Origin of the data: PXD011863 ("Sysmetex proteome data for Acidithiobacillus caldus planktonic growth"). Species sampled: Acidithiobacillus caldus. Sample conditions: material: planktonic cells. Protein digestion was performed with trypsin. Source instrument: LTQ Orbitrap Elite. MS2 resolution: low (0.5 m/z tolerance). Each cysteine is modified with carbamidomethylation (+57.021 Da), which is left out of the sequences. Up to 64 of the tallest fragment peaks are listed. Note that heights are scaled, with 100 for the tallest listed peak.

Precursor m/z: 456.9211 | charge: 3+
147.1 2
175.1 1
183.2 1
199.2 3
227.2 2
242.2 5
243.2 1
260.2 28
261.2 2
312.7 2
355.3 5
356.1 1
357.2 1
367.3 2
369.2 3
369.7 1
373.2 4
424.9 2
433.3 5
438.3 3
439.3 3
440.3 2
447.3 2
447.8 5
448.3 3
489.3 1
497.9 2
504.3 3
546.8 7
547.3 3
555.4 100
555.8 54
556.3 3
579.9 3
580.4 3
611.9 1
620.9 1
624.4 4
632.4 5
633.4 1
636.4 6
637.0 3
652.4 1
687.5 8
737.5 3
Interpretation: PLREQIQEDLK
Assignment confidence: 0.99
Calculated monoisotopic mass: 1367.7409 Da
Precursor mass error: +0.4 ppm
Explained intensity: 54%
Protein's organism: Acidithiobacillus caldus
Precursor neutral mass: 1367.741 Da
Stretches of unproven order: R3-Q5, E8-D9, L10-K11
Peak assignments: [(260.2, "y2"), (369.2, "b6²⁺"), (373.2, "y6²⁺"), (433.3, "b7²⁺"), (504.3, "y4"), (555.4, "b9²⁺"), (579.9, "y9²⁺"), (624.4, "b5"), (632.4, "y5"), (633.4, "y5 M+1"), (636.4, "y10²⁺"), (737.5, "b6")]